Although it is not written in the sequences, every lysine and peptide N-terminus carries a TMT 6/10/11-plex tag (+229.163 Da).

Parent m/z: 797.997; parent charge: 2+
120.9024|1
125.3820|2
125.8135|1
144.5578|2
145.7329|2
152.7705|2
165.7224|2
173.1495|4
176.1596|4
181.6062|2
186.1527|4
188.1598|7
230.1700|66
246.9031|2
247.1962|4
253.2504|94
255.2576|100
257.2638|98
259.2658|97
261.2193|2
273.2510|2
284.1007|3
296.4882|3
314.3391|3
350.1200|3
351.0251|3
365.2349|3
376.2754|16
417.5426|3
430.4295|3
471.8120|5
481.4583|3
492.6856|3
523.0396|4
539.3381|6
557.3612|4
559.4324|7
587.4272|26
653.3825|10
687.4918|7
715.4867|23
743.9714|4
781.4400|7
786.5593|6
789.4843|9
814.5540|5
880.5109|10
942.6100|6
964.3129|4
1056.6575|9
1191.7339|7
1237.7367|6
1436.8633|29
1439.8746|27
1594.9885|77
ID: KQVQNYK
P(correct): 99%
Close rivals: -
Cleavages seen: 6 of 6
Observed mass: 1593.979 Da
Assignments: y1 376.2754 | y2 539.3381 | y3 653.3825 | y4 781.4400 | y5 880.5109 | b1 587.4272 | b2 715.4867 | b3 814.5540 | b4 942.6100 | b4^2 471.8120 | b5 1056.6575 | a1 559.4324 | a2 687.4918 | a3 786.5593 | p-NH3^2 789.4843 | p 1594.9885 | cleaved tag 230.1700

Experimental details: The analysed material came from Lathyrus oleraceus subsp. oleraceus. The sample: material: seed protein isolate. Protein cleavage by trypsin. Acquired on Q Exactive.